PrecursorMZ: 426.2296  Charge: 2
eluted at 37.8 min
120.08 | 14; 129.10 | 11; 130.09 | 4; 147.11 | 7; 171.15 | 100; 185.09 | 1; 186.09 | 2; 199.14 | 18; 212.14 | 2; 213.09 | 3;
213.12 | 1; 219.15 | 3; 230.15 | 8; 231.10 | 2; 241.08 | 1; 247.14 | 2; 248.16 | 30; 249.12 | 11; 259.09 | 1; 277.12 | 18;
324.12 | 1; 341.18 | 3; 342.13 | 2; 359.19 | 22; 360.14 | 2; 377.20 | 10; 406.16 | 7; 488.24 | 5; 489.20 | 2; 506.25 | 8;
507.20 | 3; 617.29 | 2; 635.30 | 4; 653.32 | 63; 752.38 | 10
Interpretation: VVFEQ[+0.9840]TK (confidence 0.99)
Calculated monoisotopic mass: 850.4436 Da
Precursor error: +1.2 ppm
Protein: Triosephosphate isomerase (TPI1, P60174)
Interpreted peaks:
120.08 | 14 <immonium F>; 129.10 | 11 <y(1)-H2O>; 130.09 | 4 <y(1)-NH3>; 147.11 | 7 <y(1)>; 171.15 | 100 <a(2)>; 185.09 | 1 <?>; 186.09 | 2 <?>; 199.14 | 18 <b(2)>; 212.14 | 2 <?>; 213.09 | 3 <int. Q[+0.9840]T-H2O>;
213.12 | 1 <?>; 219.15 | 3 <int. VF-CO>; 230.15 | 8 <y(2)-H2O>; 231.10 | 2 <int. Q[+0.9840]T>; 241.08 | 1 <?>; 247.14 | 2 <int. VF>; 248.16 | 30 <y(2)>; 249.12 | 11 <int. FE-CO>; 259.09 | 1 <?>; 277.12 | 18 <int. FE>;
324.12 | 1 <?>; 341.18 | 3 <?>; 342.13 | 2 <int. EQ[+0.9840]T-H2O>; 359.19 | 22 <y(3)-H2O>; 360.14 | 2 <int. EQ[+0.9840]T>; 377.20 | 10 <y(3)>; 406.16 | 7 <int. FEQ[+0.9840]>; 488.24 | 5 <y(4)-H2O>; 489.20 | 2 <?>; 506.25 | 8 <y(4)>;
507.20 | 3 <?>; 617.29 | 2 <?>; 635.30 | 4 <y(5)-H2O>; 653.32 | 63 <y(5)>; 752.38 | 10 <y(6)>

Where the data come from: The sample was taken from Homo sapiens. The protease used was trypsin. The fragmentation method was HCD.